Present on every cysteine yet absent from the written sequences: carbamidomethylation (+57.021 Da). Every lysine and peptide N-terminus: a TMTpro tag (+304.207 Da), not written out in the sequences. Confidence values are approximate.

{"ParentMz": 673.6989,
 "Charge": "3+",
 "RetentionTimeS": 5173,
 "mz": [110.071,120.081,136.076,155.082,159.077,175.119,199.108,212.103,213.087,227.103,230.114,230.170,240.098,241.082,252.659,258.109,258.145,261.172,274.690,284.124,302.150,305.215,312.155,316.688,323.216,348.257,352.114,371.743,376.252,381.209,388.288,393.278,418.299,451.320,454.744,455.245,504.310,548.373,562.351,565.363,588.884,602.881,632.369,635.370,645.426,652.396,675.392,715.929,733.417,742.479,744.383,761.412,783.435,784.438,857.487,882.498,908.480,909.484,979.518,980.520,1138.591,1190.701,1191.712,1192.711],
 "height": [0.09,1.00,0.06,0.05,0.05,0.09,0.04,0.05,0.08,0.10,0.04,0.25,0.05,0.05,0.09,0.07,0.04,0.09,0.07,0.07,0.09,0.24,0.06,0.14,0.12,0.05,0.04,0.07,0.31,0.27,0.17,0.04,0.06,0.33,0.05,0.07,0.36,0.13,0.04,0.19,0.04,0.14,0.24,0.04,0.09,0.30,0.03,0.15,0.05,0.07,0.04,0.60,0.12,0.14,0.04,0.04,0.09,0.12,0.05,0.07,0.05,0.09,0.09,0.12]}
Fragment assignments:
y1 451.320
y2 565.363
y3 652.396
y4 783.435
y5 882.498
b1 376.252
b2 504.310
b3 632.369
b4 761.412
b5 908.480
b6 979.518
y3-NH3 635.370
b4-NH3 744.383
a1 348.257
a4 733.417
int. TG 159.077
int. ATG-H2O 212.103
int. ATG 230.114
int. QE-H2O 240.098
int. QE 258.109
int. TGV 258.145
imm F 120.081
tag ion 305.215
Best candidate: AQQEFATGVMSNK - 99%
Monoisotopic mass: 2018.0752 Da | Cleavages seen: 11 of 12 | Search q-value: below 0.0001 | Protein match: Secretory carrier-associated membrane protein 1 (SCAMP1, O15126) | Protein's organism: Homo sapiens | Observed mass: 2018.075 Da

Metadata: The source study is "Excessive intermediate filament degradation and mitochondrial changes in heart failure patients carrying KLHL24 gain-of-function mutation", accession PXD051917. Origin (species): Homo sapiens. Cleaved with trypsin. Instrument = Orbitrap Exploris 480; fragmentation = HCD.